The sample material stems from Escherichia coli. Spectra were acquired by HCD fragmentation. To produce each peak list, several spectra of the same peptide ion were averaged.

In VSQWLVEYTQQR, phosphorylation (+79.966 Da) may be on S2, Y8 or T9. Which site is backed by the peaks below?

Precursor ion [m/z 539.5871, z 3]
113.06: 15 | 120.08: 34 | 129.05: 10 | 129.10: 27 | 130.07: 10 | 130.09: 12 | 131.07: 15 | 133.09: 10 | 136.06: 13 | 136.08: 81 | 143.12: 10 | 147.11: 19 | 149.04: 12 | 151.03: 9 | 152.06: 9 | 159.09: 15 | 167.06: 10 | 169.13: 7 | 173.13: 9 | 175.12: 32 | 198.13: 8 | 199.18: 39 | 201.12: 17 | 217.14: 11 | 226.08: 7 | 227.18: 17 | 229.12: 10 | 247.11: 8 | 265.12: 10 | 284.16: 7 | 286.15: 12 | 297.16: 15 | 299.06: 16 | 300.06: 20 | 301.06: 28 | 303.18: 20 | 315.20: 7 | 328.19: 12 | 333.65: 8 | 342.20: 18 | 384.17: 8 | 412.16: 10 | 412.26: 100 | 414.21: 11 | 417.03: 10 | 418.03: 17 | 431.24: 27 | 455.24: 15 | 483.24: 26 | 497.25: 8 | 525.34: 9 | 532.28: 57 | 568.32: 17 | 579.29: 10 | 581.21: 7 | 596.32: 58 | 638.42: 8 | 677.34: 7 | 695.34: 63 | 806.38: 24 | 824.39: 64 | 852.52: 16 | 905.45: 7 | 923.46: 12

Fits S2, not Y8: y5 at 695.34, y6 at 824.39 and y7 at 923.46. y4 at 532.28, y5 at 695.34 and y6 at 824.39 can be explained by S2 but not by T9. The modification lies on S2, hence VS[Phospho]QWLVEYTQQR.

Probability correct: 99%
Ions assigned: {"imm Y": 136.08, "imm W": 159.09, "y1": 175.12, "internal-VE-CO": 201.12, "internal-VE": 229.12, "internal-YT-H2O": 247.11, "internal-YT": 265.12, "y2-NH3": 286.15, "b3-H3PO4": 297.16, "y2": 303.18, "internal-LVE": 342.20, "y3-NH3": 414.21, "y3": 431.24, "b4-H3PO4": 483.24, "y4": 532.28, "b4": 581.21, "b5-H3PO4": 596.32, "y5-H2O": 677.34, "y5": 695.34, "y6-H2O": 806.38, "y6": 824.39, "y7-H2O": 905.45, "y7": 923.46}